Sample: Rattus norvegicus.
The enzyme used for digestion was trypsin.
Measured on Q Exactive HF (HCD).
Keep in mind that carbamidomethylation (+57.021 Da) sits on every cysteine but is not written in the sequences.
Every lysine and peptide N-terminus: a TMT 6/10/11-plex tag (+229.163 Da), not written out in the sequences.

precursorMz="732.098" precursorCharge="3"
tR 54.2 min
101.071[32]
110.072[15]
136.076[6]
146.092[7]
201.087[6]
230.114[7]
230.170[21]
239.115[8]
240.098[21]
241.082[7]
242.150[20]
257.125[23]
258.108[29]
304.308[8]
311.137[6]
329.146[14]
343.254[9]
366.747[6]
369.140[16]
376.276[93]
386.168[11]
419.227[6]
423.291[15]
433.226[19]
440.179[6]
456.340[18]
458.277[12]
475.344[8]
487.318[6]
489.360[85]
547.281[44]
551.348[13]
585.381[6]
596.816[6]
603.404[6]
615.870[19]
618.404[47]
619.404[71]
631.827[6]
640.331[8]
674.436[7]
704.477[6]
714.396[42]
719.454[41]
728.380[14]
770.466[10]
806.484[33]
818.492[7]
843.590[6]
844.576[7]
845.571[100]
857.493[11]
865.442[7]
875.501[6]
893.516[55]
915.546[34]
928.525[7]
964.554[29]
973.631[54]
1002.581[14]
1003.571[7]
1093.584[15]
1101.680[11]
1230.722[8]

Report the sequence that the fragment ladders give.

The neutral mass of the precursor (m/z 732.098, 3+) is 2193.272 Da.

y series | from C-terminus | start H2O + H+ (19.018):
y1 376.276: +357.258 = K(+229.16)
y2 489.360: +113.084 = L/I
y3 618.404: +129.044 = E
y4 719.454: +101.050 = T
y5 806.484: +87.030 = S
y6 893.516: +87.032 = S
y7 964.554: +71.038 = A
From the end of the y ladder to the whole peptide (MH+): 1229.73 = a gap, not read here

b ladder, starting at 1.007 for a proton, read from the N-terminus:
b1 343.254: +342.247 = L/I with the terminal +229.16
b2 456.340: +113.086 = L/I
b3 619.404: +163.064 = Y
b5 845.571: +226.167 = a gap consistent with L/I + L/I
b6 973.631: +128.060 = Q
b7 1101.680: +128.049 = Q
b8 1230.722: +129.042 = E

These steps get as far as LLY(226.167 Da)QQEASSTELK, leaving the gaps open. Read L as L or I.

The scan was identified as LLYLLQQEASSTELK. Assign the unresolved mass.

226.167 = LL (calculated 226.168)
Its calculated mass is 2193.266 Da, and the precursor gives 2193.272.

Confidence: 0.99
Peak labels:
mz,ion
101.071,immonium Q
136.076,immonium Y
201.087,EA internal
230.114,QE-CO internal
230.170,cleaved tag
240.098,QE-H2O internal
242.150,LQ internal
257.125,QQ internal
258.108,QE internal
311.137,QEA-H2O internal
329.146,QEA internal
343.254,b1
376.276,y1
386.168,QQE internal
456.340,b2
489.360,y2
618.404,y3
619.404,b3
719.454,y4
806.484,y5
845.571,b5
875.501,y6-H2O
893.516,y6
964.554,y7
973.631,b6
1101.680,b7
1230.722,b8
Likely interfering peptide: TYFSHIDVSPGSAQVK/3 at m/z 732.07, with y2 475.344, y3 603.404, y4 674.436, b4 728.380, y6 818.492, b5 865.442, y7 915.546, y8 1002.581